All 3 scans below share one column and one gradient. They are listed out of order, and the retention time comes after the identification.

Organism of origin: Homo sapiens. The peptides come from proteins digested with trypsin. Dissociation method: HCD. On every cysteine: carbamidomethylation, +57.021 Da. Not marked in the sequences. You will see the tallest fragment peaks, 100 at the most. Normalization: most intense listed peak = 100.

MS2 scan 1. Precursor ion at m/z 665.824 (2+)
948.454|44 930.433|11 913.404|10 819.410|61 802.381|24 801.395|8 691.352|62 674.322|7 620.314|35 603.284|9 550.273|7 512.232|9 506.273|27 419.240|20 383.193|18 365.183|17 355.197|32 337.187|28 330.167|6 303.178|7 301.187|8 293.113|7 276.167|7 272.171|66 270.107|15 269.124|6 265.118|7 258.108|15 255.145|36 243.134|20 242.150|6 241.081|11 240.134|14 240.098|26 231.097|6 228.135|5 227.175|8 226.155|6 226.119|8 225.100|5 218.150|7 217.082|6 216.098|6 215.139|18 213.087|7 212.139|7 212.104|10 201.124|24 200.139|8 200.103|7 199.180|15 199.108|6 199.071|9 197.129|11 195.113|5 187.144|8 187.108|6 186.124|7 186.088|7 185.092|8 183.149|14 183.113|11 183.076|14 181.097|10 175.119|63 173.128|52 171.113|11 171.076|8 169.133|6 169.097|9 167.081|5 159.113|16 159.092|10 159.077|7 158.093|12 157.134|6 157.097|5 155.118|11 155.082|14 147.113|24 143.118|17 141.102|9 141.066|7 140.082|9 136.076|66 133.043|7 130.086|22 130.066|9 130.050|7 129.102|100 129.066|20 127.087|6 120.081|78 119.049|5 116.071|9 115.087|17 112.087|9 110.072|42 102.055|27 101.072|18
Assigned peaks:
101.072,Q immonium
102.055,E immonium
112.087,R-NH3 immonium
120.081,F immonium
155.082,a2
158.093,y1-NH3
175.119,y1
183.076,b2
255.145,y2-NH3
270.107,b3
272.171,y2
330.167,SLE internal
355.197,a4
365.183,b4-H2O
383.193,b4
419.240,y3
506.273,y4
512.232,b5
603.284,y5-NH3
620.314,y5
674.322,y6-NH3
691.352,y6
801.395,y7-H2O
802.381,y7-NH3
819.410,y7
930.433,y8-H2O
948.454,y8
Best match: (pyro)-QASLEQANSFPR
Assignment confidence: very high, 99%
Also possible: -
Recorded at 101.1 min

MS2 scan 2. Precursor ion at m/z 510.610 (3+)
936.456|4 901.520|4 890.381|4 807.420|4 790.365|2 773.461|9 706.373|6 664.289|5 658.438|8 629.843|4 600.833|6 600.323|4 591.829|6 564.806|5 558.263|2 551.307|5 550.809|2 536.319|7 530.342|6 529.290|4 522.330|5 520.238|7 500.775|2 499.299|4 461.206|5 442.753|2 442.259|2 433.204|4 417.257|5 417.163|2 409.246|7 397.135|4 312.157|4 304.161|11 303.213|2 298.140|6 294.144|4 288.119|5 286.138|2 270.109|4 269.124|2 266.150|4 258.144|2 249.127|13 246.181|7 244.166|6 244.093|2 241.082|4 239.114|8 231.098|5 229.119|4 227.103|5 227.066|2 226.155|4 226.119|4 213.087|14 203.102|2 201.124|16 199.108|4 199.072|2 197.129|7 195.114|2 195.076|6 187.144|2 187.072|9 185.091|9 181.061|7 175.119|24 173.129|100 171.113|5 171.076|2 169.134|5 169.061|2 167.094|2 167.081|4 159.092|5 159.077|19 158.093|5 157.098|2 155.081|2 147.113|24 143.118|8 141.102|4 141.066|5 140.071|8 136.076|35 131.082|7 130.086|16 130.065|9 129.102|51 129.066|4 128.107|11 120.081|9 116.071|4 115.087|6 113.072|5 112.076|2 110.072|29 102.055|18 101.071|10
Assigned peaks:
101.071,Q immonium
102.055,a1
158.093,y1-NH3
175.119,y1
203.102,a2
213.087,b2-H2O
231.098,b2
303.213,y2
312.157,b3-H2O
417.257,y3
442.259,y7-H2O++
442.753,y7-NH3++
499.299,y8-NH3++
530.342,y4
536.319,y9++
591.829,y10-H2O++
600.833,y10++
658.438,y5
773.461,y6
901.520,y7
Best match: ETVEGLQDKLNKR
Assignment confidence: high, 90%
Also possible: -
Recorded at 18.5 min

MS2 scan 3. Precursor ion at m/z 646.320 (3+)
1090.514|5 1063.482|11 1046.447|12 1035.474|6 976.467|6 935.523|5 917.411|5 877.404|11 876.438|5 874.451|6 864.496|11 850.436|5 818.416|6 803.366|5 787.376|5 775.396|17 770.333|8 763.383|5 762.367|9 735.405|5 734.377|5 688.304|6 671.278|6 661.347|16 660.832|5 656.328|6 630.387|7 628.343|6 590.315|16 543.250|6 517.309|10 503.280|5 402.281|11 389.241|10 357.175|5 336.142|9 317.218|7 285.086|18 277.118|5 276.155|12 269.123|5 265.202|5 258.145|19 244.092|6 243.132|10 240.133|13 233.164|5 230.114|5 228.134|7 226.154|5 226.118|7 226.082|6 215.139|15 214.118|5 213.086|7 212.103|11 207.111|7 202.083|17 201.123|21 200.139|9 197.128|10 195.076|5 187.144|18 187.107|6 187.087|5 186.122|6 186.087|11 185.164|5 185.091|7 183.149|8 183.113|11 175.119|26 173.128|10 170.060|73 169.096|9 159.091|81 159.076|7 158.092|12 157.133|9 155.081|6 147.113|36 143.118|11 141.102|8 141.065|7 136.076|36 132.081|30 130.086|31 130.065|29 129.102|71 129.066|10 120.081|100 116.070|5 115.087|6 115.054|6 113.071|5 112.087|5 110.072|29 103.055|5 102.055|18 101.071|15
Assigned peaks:
102.055,E immonium
112.087,R-NH3 immonium
120.081,F immonium
129.102,y1-H2O
130.086,y1-NH3
147.113,y1
159.091,W immonium
258.145,y2-H2O
276.155,y2
336.142,b5-NH3++
357.175,NLE internal
389.241,y3
503.280,y4
590.315,y5
661.347,y6
671.278,b5-NH3
688.304,b5
770.333,b6-NH3
775.396,y7
787.376,b6
818.416,y14++
874.451,y8
917.411,b7-NH3
1046.447,b8-NH3
1063.482,b8
Best match: WDTERVFEVNASNLEK
Assignment confidence: very high, 99%
Also possible: -
Recorded at 127.5 min